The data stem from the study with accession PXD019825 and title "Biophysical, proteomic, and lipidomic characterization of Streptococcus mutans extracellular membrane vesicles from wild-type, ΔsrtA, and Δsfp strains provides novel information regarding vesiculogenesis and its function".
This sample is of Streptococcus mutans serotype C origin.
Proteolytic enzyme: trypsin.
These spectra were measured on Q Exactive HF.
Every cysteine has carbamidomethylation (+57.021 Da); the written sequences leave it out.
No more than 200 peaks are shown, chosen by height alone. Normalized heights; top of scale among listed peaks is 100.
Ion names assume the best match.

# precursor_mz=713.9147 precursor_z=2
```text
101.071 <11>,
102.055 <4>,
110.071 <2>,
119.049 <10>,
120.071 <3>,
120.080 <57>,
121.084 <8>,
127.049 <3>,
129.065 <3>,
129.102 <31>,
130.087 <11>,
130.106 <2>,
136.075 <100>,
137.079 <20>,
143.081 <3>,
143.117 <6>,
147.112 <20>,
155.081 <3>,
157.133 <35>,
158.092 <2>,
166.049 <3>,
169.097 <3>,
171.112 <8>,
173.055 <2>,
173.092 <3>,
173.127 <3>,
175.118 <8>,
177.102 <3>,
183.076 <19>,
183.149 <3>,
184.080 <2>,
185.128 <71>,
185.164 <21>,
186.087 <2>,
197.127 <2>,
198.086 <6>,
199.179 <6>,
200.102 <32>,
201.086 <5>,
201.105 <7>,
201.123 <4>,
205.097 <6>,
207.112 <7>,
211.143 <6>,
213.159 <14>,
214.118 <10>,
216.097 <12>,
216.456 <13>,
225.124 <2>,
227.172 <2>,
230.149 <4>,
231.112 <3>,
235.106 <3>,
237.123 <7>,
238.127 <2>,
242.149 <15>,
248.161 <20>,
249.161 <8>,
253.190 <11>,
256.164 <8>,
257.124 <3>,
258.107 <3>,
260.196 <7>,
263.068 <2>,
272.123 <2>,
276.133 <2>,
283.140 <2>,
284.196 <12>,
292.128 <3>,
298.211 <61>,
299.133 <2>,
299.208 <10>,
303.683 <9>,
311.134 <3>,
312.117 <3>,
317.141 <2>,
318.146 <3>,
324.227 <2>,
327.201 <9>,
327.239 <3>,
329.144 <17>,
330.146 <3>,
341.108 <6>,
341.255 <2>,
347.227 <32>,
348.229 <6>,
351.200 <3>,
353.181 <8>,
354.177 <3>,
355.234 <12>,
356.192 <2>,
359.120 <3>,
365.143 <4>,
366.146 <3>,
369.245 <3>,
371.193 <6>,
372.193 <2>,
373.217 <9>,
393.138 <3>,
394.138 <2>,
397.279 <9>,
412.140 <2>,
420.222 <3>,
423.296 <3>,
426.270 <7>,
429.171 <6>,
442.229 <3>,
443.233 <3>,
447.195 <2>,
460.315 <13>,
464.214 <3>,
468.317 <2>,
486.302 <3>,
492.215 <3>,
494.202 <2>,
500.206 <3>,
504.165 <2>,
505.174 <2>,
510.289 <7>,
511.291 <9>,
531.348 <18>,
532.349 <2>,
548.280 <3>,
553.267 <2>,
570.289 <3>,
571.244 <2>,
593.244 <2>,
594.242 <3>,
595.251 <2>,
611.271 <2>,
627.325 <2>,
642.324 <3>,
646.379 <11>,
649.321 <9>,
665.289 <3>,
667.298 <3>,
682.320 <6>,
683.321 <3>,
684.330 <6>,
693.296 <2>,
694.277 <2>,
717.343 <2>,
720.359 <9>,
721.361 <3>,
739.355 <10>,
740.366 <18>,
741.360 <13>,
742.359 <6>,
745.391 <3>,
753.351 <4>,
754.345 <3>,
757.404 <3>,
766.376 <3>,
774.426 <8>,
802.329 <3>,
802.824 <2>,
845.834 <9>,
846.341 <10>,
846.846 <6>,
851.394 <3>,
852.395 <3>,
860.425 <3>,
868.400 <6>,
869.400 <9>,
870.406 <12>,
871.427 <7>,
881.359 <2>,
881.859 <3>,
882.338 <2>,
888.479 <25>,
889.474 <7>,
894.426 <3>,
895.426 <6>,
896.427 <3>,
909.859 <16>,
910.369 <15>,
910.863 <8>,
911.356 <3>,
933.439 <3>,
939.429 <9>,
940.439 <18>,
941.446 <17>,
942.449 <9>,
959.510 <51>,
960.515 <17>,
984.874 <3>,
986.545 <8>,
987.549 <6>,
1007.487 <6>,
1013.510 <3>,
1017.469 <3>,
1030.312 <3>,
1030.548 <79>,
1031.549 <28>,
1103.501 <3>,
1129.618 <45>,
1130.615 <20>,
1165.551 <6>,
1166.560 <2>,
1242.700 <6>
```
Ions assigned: 147.112 = y1, 260.196 = y2, 347.227 = y3, 460.315 = y4, 531.348 = y5, 646.379 = y6, 774.426 = y7, 888.479 = y8, 959.510 = y9, 1030.548 = y10, 1129.618 = y11, 1242.700 = y12, 185.128 = b2, 298.211 = b3, 397.279 = b4, 468.317 = b5, 129.102 = y1-H2O, 130.087 = y1-NH3, 757.404 = y7-NH3, 157.133 = a2, 242.149 = internal VAA, 257.124 = internal AAN, 284.196 = internal IVA, 355.234 = internal IVAA, 356.192 = internal VAAN, 429.171 = internal ANQD, 101.071 = Imm-Q, 130.106 = y1-H2O+i, 348.229 = y3+i, 532.349 = y5+i, 960.515 = y9+i, 1031.549 = y10+i, 1130.615 = y11+i
Peptide call: ALIVAANQDALSLK
Posterior probability: 0.99
Molecular formula: C63H111N17O20
Calculated mass: 1425.8191 Da
Share of listed intensity explained: 39%
Source protein: Methionyl-tRNA formyltransferase (fmt, Q8DVK4)
Protein positions: 267-280
Species: Streptococcus mutans